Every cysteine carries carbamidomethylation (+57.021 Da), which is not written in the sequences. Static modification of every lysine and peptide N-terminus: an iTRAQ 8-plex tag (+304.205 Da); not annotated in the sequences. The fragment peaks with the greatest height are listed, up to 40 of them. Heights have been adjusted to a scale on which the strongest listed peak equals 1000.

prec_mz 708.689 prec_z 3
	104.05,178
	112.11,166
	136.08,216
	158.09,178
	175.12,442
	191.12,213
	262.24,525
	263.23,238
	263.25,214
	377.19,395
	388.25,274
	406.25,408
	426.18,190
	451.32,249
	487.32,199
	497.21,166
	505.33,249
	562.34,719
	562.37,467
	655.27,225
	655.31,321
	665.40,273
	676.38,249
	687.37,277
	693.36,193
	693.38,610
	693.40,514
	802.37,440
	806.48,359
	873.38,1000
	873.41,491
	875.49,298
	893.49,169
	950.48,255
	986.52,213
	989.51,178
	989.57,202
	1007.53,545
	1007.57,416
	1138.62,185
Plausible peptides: {"TVGMLSNMIAFYDMAR": 0.99}
Formula: C86[13C]7H150N23[15N]O26S3
Share of listed intensity explained: 52%
Backbone bonds with an ion: 12 of 15
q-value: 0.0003
Precursor neutral mass: 2123.045 Da
Labelled peaks:
- 873.38: y(7)
- 562.34: b(3)
- 693.38: b(4)
- 1007.53: b(7)
- 175.12: y(1)
- 802.37: y(6)
- 406.25: b(1)
- 377.19: y(3)
- 806.48: b(5)
- 875.49: b(6)-H2O
- 505.33: b(2)
- 655.27: y(5)
- 136.08: Imm-Y
- 487.32: b(2)-H2O
- 989.51: b(7)-H2O
- 104.05: Imm-M
- 158.09: y(1)-NH3
- 893.49: b(6)

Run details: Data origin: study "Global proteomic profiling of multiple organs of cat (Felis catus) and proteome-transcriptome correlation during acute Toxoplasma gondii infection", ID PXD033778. Taxonomy: Felis catus. Sample conditions: time: 7 days post-infection. Peptides were produced with trypsin as the protease. MS instrument: TripleTOF 5600.